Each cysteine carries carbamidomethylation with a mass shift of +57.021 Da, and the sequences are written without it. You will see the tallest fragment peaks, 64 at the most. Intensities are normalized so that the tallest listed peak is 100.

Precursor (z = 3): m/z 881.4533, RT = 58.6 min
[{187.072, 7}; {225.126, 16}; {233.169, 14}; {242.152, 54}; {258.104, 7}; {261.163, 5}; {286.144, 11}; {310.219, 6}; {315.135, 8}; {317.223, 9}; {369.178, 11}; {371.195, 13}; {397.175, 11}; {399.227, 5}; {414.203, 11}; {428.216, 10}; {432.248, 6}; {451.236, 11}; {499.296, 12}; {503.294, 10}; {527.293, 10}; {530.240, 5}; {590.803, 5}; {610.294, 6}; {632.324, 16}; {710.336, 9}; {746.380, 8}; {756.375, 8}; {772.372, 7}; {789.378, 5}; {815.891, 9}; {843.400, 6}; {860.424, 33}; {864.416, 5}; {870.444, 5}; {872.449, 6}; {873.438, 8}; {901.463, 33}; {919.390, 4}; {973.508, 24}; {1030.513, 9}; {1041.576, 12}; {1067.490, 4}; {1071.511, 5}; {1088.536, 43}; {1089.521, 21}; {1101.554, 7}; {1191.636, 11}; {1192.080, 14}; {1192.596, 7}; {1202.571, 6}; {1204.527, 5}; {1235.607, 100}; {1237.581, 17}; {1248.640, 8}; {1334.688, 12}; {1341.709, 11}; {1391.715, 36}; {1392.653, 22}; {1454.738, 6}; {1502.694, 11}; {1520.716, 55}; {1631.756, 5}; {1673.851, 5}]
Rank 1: FIPPNYHTPPYLTAEPEVTYHR (prob. 60%)
Neutral mass: 2641.338 Da
Marked peaks: 233.169 -> a2 | 261.163 -> b2 | 451.236 -> y7^2 | 901.463 -> y7 | 1030.513 -> y8 | 1101.554 -> y9

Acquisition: Source species: Homo sapiens. Sample details: strain: HK-2; material: cells; treatment: sodium oxalate. Cleavage enzyme: trypsin. Recorded with HCD fragmentation (instrument: Q Exactive).